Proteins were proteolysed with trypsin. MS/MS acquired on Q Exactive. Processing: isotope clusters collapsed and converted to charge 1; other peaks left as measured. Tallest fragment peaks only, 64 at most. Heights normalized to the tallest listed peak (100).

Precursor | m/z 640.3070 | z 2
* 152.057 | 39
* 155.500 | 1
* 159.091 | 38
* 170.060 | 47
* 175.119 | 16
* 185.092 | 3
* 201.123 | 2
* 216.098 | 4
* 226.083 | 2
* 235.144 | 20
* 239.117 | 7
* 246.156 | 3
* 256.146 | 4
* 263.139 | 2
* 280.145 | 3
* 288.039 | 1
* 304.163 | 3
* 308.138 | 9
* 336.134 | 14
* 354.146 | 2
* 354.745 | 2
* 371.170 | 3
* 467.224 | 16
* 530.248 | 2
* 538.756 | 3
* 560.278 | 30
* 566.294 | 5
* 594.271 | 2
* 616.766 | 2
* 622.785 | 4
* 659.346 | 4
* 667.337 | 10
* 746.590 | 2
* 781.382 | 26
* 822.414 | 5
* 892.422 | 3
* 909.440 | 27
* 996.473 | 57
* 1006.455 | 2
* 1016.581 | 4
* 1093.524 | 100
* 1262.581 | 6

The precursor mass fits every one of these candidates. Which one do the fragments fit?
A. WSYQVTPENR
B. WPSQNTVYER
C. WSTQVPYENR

WPSQNTVYER, choice B.

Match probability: 99%
Labelled peaks: imm. W = 159.091, y1+ = 175.119, PS internal = 185.092, TV internal = 201.123, SQ internal = 216.098, VY-CO internal = 235.144, a2+ = 256.146, VY internal = 263.139, y2+ = 304.163, b3+ = 371.170, y3+ = 467.224, y9-NH3++ = 538.756, y4+ = 566.294, y5+ = 667.337, y6+ = 781.382, y7-NH3+ = 892.422, y7+ = 909.440, y8+ = 996.473, y9+ = 1093.524